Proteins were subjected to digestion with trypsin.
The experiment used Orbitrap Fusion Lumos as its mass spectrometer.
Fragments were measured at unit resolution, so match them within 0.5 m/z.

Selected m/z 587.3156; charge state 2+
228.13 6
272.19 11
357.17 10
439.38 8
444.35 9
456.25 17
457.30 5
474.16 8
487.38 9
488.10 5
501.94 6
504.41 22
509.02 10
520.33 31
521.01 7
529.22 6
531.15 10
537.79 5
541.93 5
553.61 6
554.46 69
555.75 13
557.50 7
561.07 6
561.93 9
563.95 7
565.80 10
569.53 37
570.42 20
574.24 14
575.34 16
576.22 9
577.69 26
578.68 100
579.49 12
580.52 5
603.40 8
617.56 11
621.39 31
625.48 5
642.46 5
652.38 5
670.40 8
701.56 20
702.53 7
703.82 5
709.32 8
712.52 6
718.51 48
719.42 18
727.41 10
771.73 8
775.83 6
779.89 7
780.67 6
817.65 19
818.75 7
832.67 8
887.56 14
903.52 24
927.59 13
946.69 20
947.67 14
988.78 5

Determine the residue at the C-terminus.
R, arginine.

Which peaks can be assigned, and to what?
504.41  y4
617.56  y5
718.51  y6
817.65  y7
946.69  y8
474.16  y8 2+
531.15  y9 2+
228.13  b2
357.17  b3
456.25  b4
557.50  b5
670.40  b6
487.38  y4-NH3
701.56  y6-NH3
439.38  b4-NH3
652.38  b6-H2O
578.68  precursor-H2O 2+
457.30  b4 13C
702.53  y6-NH3 13C
719.42  y6 13C
818.75  y7 13C
947.67  y8 13C

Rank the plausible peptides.
LNEVTINQSR
Certainty: 99%

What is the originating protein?
RRM domain-containing protein (SELMODRAFT_418465, D8S5T1), residues 684 to 693 (not unique: other genes encoding it, 1).

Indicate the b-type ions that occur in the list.
b2, b3, b4, b5 and b6.

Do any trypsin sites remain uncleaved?
It has none.